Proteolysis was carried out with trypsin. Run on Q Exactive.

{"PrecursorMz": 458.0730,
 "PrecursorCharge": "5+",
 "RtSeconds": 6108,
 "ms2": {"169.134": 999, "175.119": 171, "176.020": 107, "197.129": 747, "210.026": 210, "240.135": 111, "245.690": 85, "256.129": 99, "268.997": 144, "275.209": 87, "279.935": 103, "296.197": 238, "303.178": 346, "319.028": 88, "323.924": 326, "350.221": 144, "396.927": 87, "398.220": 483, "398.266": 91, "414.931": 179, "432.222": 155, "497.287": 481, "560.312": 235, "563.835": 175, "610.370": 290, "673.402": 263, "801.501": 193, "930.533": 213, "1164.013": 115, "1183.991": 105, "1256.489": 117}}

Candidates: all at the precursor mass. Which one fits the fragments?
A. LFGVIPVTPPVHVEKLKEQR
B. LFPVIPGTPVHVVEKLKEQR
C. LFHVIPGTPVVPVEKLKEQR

C, peptide LFHVIPGTPVVPVEKLKEQR. Ion matches (b and y): 7 for A, 7 for B and 11 for C.

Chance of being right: 99%
What each peak is: 175.119 (y1), 303.178 (y2), 432.222 (y3), 560.312 (y4), 673.402 (y5), 801.501 (y6), 930.533 (y7), 563.835 (y9^2), 398.220 (b3), 497.287 (b4), 610.370 (b5), 169.134 (int PV-CO), 197.129 (int PV), 256.129 (int PGT), 296.197 (int PVV), 350.221 (int HVI)